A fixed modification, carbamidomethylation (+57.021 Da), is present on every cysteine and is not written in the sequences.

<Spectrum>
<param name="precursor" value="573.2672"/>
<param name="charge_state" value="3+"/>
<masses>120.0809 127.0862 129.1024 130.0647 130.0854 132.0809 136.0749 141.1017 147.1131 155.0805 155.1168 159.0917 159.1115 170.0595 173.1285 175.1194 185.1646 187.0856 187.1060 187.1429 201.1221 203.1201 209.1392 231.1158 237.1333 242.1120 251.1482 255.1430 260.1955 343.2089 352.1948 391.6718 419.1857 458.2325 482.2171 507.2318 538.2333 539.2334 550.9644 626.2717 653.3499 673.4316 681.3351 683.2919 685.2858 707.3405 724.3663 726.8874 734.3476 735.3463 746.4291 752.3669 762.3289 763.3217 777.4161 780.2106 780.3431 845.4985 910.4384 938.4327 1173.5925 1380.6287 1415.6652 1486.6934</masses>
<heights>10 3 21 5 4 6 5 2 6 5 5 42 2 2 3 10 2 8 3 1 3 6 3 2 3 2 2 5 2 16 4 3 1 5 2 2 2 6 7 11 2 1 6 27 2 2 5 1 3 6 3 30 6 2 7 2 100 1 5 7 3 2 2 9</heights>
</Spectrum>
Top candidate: TLHGTNGAWPGSGFCR (confidence 0.99)
PTMs: only the fixed ones
Precursor error: +0.4 ppm
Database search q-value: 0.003
Organism: Nematostella vectensis
Cleavage: one end was not made by the enzyme
Order not fixed by the main ion series: T1-H3, G4-G7, F14-C15
Explained peaks: immonium F 120.0809 | PG-CO internal 127.0862 | PG internal 155.0805 | immonium W 159.0917 | y1 175.1194 | a2 187.1429 | PGS internal 242.1120 | LH internal 251.1482 | b3 352.1948 | y3 482.2171 | y4 539.2334 | y5 626.2717 | b7 681.3351 | y6 683.2919 | b8-H2O 734.3476 | b8-NH3 735.3463 | b8 752.3669 | y7-H2O 762.3289 | y7-NH3 763.3217 | y7 780.3431 | b9 938.4327

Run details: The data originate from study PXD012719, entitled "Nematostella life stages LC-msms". The sample material stems from Nematostella vectensis. The digest was prepared with trypsin. The measurements were made on Q Exactive. Where isotope peaks gave a fragment's charge, it was converted to its singly charged m/z.